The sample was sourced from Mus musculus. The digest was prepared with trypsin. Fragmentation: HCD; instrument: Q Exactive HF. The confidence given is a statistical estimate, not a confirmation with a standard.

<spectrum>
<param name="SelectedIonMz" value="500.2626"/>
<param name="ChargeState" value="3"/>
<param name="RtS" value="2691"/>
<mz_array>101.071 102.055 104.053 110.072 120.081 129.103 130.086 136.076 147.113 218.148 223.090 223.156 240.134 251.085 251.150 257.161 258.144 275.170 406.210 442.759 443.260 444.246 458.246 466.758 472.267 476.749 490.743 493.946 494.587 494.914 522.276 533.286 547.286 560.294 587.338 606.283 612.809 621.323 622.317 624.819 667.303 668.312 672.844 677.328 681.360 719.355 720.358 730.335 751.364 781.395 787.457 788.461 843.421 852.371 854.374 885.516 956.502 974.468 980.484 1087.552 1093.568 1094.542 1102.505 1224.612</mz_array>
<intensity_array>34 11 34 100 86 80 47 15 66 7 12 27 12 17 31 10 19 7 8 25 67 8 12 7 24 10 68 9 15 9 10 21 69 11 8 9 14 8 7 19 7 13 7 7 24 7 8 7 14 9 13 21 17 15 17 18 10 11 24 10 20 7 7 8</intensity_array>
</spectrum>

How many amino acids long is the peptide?
The peptide has 12 residues.

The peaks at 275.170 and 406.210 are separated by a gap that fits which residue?
Observed difference: 131.040. Matching residue: methionine (M). Residue mass: 131.040.

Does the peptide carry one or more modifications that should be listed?
No reportable modification.

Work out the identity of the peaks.
* 101.071 = imm. Q
* 102.055 = imm. E
* 104.053 = imm. M
* 110.072 = imm. H
* 129.103 = y1-H2O
* 130.086 = y1-NH3
* 147.113 = y1
* 223.156 = a2
* 251.150 = b2
* 257.161 = y2-H2O
* 258.144 = y2-NH3
* 275.170 = y2
* 406.210 = y3
* 490.743 = b8(2+)
* 494.587 = parent-NH3(3+)
* 547.286 = b9(2+)
* 560.294 = y9(2+)
* 612.809 = b10(2+)
* 624.819 = y10(2+)
* 668.312 = b11-NH3(2+)
* 672.844 = y11-NH3(2+)
* 681.360 = y11(2+)
* 980.484 = b8
* 1093.568 = b9
* 1224.612 = b10

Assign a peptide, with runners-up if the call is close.
HLESRVEEIMQK
P(correct): 99%
Also possible: n/a

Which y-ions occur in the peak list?
y1, y2, y3, y9, y10 and y11.

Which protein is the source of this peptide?
Protein phosphatase 1B (Ppm1b, P36993), residues 315 to 326.

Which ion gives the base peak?
At m/z 110.072 the ion is imm. H, which denotes the immonium ion of histidine.

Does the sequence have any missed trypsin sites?
1 in total, after R5.